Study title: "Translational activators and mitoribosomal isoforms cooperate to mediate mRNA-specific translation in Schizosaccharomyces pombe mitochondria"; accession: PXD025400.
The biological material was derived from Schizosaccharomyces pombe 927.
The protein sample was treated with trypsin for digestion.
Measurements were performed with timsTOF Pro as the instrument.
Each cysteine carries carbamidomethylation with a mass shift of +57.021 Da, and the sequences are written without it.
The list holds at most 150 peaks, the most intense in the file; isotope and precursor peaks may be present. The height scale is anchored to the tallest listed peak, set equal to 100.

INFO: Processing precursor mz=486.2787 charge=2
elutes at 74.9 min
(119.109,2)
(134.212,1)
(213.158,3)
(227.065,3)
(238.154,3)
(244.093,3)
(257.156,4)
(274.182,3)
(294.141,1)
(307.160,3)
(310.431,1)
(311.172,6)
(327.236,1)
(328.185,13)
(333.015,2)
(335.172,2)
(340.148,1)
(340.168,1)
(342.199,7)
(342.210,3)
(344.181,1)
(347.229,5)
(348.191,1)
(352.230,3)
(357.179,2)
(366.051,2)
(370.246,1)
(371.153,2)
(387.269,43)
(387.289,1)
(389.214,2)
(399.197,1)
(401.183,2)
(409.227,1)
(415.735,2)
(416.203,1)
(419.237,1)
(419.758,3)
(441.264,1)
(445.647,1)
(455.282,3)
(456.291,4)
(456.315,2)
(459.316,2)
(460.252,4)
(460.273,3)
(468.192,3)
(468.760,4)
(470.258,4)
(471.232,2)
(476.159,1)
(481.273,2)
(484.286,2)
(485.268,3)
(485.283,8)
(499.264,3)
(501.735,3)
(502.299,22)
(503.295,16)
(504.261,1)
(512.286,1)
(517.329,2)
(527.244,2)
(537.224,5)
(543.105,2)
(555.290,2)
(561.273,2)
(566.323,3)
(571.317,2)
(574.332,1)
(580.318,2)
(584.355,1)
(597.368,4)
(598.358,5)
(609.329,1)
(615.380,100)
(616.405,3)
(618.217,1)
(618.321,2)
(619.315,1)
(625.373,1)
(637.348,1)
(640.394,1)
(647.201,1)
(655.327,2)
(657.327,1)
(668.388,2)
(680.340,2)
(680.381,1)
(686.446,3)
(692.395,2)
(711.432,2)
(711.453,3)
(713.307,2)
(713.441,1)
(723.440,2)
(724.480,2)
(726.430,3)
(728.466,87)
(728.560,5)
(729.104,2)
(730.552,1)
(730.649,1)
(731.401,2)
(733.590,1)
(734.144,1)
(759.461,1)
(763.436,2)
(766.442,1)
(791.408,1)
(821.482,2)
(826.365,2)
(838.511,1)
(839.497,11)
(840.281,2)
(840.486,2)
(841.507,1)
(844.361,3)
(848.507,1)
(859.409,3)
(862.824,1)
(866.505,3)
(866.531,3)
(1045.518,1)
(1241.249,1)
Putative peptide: DQLLDLVR
How sure: near certain
Mods: none | Monoisotopic mass: 970.5447 Da | Precursor mass error: -2.0 ppm | Backbone bonds with an ion: 5 of 7 | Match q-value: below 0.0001 | Protein match: Stress response protein ish1 (ish1, Q9Y7X6)
Annotated peaks: 213.158 is internal LV, 227.065 is b2-NH3+, 244.093 is b2+, 257.156 is y2-NH3+, 274.182 is y2+, 328.185 is internal DLV, 340.148 is b3-NH3+, 357.179 is b3+, 370.246 is y3-NH3+, 387.269 is y3+, 419.758 is y7-H2O++, 455.282 is internal LLDL, 470.258 is b4+, 484.286 is y4-H2O+, 502.299 is y4+, 597.368 is y5-H2O+, 598.358 is y5-NH3+, 615.380 is y5+, 711.432 is y6-NH3+, 728.466 is y6+, 838.511 is y7-H2O+, 839.497 is y7-NH3+